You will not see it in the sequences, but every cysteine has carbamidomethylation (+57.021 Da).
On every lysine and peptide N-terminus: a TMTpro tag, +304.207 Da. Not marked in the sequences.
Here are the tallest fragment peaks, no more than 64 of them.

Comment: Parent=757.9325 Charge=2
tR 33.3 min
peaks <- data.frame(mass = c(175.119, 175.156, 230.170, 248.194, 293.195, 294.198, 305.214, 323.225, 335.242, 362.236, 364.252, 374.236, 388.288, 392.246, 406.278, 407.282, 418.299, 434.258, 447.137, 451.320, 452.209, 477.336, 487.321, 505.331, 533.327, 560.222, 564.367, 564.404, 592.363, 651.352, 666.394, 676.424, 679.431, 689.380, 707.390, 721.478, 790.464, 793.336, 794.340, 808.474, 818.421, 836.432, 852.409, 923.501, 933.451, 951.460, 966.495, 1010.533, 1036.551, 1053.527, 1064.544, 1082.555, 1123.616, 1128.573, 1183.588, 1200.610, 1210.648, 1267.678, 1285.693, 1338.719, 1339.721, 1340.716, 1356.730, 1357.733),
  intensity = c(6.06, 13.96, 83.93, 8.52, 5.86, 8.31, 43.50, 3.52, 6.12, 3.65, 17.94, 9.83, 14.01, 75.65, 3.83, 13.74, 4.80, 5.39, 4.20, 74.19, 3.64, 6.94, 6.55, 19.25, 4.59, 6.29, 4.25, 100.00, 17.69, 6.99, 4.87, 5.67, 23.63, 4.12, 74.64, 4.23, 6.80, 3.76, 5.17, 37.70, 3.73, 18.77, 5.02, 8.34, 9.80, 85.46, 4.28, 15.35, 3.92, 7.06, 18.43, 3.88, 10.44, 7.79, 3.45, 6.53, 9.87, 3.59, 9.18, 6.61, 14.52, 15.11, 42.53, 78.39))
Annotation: 305.21 [cleaved tag]; 364.25 [a(1)]; 392.25 [b(1)]; 447.14 [int. SDED]; 451.32 [y(1)]; 477.34 [a(2)]; 487.32 [b(2)-H2O]; 505.33 [b(2)]; 564.37 [a(3)]; 564.40 [y(2)]; 592.36 [b(3)]; 679.43 [y(3)]; 689.38 [b(4)-H2O]; 707.39 [b(4)]; 790.46 [y(4)-H2O]; 808.47 [y(4)]; 818.42 [b(5)-H2O]; 836.43 [b(5)]; 923.50 [y(5)]; 933.45 [b(6)-H2O]; 951.46 [b(6)]; 1010.53 [y(6)]; 1036.55 [a(7)]; 1064.54 [b(7)]; 1123.62 [y(7)]
Top hit: SLSDEDLK, firm
Mods: only the fixed ones
Elemental formula: C53[13C]14H113N11[15N]4O23
Precursor mass error: +1.3 ppm
Bonds covered: 7 of 7
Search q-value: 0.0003
Organism: Rattus norvegicus
Measured neutral mass: 1513.850 Da
Order not fixed by the main ion series: none

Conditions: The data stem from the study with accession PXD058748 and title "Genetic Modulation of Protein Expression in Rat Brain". Source species: Rattus norvegicus. Sample conditions: material: whole brain. Protease used: trypsin. The fragmentation method was HCD, and the measurements were made on Orbitrap Fusion.